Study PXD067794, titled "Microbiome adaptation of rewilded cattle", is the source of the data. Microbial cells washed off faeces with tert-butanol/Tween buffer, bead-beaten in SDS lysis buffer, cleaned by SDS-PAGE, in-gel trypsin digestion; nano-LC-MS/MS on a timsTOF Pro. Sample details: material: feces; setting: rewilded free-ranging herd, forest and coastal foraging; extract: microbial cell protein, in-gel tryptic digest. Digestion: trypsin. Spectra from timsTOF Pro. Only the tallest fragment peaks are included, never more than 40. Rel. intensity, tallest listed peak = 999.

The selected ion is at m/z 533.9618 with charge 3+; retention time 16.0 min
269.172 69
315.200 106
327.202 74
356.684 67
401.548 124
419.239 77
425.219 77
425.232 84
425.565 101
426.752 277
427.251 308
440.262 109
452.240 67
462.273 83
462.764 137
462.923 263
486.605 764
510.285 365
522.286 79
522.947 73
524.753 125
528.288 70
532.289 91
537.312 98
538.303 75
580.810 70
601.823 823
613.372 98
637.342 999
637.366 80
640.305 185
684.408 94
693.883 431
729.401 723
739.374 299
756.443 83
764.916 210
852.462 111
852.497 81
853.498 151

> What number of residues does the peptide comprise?
The peptide is 16 residues long.

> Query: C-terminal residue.
The residue is arginine (R).

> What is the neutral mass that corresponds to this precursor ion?
Result 1598.864 Da; calc: (m/z − 1.00728) × 3.

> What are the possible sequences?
{"AAALAHLDRGSPPPAR": "confident"}

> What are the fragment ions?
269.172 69 none
315.200 106 none
327.202 74 b4
356.684 67 none
401.548 124 none
419.239 77 y8++
425.219 77 none
425.232 84 none
425.565 101 none
426.752 277 none
427.251 308 none
440.262 109 y4
452.240 67 none
462.273 83 none
462.764 137 none
462.923 263 y13+++
486.605 764 y14+++
510.285 365 y15+++
522.286 79 none
522.947 73 none
524.753 125 none
528.288 70 prec-NH3+++
532.289 91 b11++
537.312 98 y5
538.303 75 none
580.810 70 b12++
601.823 823 y11++
613.372 98 none
637.342 999 y12++
637.366 80 none
640.305 185 none
684.408 94 none
693.883 431 y13++
729.401 723 y14++
739.374 299 none
756.443 83 none
764.916 210 y15++
852.462 111 none
852.497 81 none
853.498 151 none